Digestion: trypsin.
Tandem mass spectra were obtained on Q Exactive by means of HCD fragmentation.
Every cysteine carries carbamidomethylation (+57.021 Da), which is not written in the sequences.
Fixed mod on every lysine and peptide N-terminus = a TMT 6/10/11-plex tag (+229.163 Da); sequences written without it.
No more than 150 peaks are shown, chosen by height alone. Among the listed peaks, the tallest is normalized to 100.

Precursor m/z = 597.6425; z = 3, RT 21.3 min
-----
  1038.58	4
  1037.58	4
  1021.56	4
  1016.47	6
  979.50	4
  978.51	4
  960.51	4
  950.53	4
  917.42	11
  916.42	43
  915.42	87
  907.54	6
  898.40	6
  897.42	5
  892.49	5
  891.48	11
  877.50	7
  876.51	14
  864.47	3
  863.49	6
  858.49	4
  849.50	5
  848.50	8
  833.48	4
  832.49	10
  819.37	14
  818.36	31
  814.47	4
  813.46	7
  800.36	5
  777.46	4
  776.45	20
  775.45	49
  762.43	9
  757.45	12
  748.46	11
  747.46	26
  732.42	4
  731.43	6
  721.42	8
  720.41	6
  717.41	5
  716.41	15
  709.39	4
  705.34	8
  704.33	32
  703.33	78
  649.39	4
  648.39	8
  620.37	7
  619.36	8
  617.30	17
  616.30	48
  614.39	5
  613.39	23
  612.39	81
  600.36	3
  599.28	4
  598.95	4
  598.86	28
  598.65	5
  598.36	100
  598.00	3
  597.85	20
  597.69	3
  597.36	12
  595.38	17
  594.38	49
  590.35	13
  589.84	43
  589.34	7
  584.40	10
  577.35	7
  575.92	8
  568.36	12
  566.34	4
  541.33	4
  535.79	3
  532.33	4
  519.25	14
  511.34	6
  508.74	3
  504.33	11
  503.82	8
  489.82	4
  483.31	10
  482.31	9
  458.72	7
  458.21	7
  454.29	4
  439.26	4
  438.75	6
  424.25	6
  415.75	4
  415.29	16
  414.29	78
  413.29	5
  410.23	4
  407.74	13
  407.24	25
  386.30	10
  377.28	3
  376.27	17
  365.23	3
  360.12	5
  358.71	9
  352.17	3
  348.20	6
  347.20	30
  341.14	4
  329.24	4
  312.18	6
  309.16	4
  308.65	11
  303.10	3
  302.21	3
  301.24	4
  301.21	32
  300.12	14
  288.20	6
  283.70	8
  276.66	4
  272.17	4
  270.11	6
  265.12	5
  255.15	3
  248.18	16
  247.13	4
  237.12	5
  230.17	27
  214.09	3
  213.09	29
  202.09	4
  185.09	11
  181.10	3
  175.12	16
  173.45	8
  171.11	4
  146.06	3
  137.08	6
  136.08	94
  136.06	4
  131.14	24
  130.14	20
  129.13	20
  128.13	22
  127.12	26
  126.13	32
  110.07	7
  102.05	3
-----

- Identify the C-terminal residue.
  Arginine, symbol R.

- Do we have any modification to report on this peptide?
  Negative.

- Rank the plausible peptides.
  ALPTYTPDSPGDATR, secure, 99%

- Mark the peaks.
  126.13 (tag reporter), 127.12 (tag reporter), 128.13 (tag reporter), 129.13 (tag reporter), 130.14 (tag reporter), 131.14 (tag reporter), 136.08 (immonium Y), 137.08 (immonium Y M+1), 175.12 (y1), 185.09 (SP internal), 213.09 (PD internal), 214.09 (PD internal M+1), 230.17 (whole tag), 237.12 (TY-CO internal), 265.12 (TY internal), 270.11 (PGD internal), 300.12 (PDS internal), 301.21 (b1), 302.21 (b1 M+1), 308.65 (y6++), 309.16 (y6++ M+1), 341.14 (PGDA internal), 347.20 (y3), 348.20 (y3 M+1), 352.17 (y7++), 386.30 (a2), 414.29 (b2), 415.29 (b2 M+1), 458.21 (y9++), 458.72 (y9++ M+1), 508.74 (y10++), 511.34 (b3), 519.25 (y5), 584.40 (a4), 594.38 (b4-H2O), 595.38 (b4-H2O M+1), 612.39 (b4), 613.39 (b4 M+1), 614.39 (b4 M+2), 616.30 (y6), 617.30 (y6 M+1), 703.33 (y7), 704.33 (y7 M+1), 705.34 (y7 M+2), 747.46 (a5), 748.46 (a5 M+1), 757.45 (b5-H2O), 775.45 (b5), 776.45 (b5 M+1), 777.46 (b5 M+2), 800.36 (y8-H2O), 818.36 (y8), 819.37 (y8 M+1), 848.50 (a6), 849.50 (a6 M+1), 858.49 (b6-H2O), 876.51 (b6), 877.50 (b6 M+1), 897.42 (y9-H2O), 898.40 (y9-NH3), 915.42 (y9), 916.42 (y9 M+1), 917.42 (y9 M+2), 1016.47 (y10)

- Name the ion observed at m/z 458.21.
  The peak at m/z 458.21 is assigned to y9++, which represents the last 9 residues (PDSPGDATR), charge 2+.

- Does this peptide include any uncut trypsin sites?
  Zero.

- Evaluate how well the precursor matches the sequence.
  m/z (calc) = 597.6423; error = +0.4 ppm.

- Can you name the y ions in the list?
  y1, y3, y5, y6, y7, y8, y9 and y10.